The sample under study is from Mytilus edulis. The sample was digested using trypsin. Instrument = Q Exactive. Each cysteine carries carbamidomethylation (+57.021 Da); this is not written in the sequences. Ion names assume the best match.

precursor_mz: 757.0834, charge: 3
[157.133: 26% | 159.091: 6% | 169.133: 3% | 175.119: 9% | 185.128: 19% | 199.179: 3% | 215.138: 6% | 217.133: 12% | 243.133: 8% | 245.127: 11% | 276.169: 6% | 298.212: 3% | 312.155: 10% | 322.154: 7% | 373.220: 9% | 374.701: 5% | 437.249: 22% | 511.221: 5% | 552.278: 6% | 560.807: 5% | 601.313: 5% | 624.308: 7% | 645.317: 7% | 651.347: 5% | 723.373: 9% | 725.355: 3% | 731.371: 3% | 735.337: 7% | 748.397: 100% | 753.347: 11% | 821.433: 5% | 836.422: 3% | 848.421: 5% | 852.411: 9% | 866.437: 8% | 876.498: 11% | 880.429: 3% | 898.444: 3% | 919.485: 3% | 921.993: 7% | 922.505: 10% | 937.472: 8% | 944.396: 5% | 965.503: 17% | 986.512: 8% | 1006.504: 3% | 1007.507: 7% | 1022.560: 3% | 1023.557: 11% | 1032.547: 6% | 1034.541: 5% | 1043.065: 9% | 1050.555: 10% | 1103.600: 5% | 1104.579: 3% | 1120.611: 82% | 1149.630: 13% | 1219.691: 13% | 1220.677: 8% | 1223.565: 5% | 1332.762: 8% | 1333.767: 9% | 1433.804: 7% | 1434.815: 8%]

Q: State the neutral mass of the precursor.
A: A neutral mass of 2268.228 Da follows from (m/z − 1.00728) × 3.

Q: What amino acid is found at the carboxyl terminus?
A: R (arginine).

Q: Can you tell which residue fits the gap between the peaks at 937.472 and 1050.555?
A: Spacing 113.083 -> leucine or isoleucine (L/I), residue mass 113.084.

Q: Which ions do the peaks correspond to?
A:
y1: 175.119
y3: 437.249
y4: 552.278
y5: 651.347
y6: 748.397
y6++: 374.701
y7: 876.498
y8: 1023.557
y9: 1120.611
y9++: 560.807
y10: 1219.691
y11: 1332.762
y12: 1433.804
y16++: 921.993
y17++: 986.512
y18++: 1043.065
b2: 185.128
b3: 298.212
b8: 836.422
b9: 937.472
b10: 1050.555
b11: 1149.630
y6-NH3: 731.371
y18-NH3++: 1034.541
b10-H2O: 1032.547
a2: 157.133
a10: 1022.560
internal-TL: 215.138
internal-PF-CO: 217.133
internal-LE: 243.133
internal-PF: 245.127
internal-FK: 276.169
internal-PVD: 312.155
internal-PFK: 373.220
y11 isotope: 1333.767
y12 isotope: 1434.815

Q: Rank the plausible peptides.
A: AILESQGHTLVPFKPVDVYR
Certainty: 99%